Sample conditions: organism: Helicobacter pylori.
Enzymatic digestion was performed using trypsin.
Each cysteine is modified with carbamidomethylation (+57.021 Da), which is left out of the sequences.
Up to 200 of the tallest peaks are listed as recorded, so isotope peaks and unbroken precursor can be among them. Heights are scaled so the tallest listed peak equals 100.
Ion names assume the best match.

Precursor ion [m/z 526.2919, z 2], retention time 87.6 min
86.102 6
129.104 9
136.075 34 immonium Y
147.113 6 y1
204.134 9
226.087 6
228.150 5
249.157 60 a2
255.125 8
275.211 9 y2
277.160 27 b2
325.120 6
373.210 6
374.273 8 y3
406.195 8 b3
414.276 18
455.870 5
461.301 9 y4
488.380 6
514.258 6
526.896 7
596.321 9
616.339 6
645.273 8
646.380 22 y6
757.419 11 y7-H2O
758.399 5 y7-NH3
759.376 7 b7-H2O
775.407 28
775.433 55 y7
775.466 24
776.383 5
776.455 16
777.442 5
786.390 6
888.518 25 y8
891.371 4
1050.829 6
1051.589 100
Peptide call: YLENASVKK
Confidence: 0.99
Modified residues: none
Precursor error: -1.6 ppm
Intensity explained: 48%
Protein match: Leucine--tRNA ligase (leuS, P56457)
Residues: 784-792
Precursor neutral mass: 1050.569 Da
Residues the ladder does not order: N4-A5